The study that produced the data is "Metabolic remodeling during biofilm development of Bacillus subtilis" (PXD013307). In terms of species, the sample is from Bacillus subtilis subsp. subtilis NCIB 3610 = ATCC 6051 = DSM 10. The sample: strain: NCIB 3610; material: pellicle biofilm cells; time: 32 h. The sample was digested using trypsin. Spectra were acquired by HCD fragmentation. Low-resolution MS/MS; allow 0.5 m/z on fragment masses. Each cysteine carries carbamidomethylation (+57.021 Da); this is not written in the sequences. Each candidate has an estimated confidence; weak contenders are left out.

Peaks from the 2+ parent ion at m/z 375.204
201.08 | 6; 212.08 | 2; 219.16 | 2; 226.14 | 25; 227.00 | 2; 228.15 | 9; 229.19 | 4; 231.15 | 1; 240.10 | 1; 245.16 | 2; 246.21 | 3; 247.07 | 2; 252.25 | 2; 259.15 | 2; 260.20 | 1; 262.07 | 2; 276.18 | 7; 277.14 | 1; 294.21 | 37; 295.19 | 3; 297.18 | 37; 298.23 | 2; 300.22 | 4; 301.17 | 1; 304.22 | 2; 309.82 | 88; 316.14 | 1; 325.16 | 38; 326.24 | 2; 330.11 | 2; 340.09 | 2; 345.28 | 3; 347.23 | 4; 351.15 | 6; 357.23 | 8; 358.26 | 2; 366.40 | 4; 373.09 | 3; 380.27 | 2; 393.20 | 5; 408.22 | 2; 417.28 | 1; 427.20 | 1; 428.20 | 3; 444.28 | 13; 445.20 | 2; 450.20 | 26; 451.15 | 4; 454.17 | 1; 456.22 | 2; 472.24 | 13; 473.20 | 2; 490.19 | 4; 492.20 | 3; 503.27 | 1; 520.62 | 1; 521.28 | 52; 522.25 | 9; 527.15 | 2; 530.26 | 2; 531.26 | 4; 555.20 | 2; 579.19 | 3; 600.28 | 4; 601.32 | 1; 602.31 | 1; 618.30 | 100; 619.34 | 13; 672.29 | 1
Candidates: {"MPAGVFK": 0.99}
Precursor neutral mass: 748.393 Da | Order not shown by the fragments: F6-K7
Labelled peaks: a2 at 201.08, y4++ at 226.14, y2-H2O at 276.18, y2 at 294.21, b3 at 300.22, y6++ at 309.82, b4 at 357.23, b4 13C at 358.26, y3 at 393.20, y4 at 450.20, y4 13C at 451.15, y5 at 521.28, y5 13C at 522.25, y6 at 618.30, y6 13C at 619.34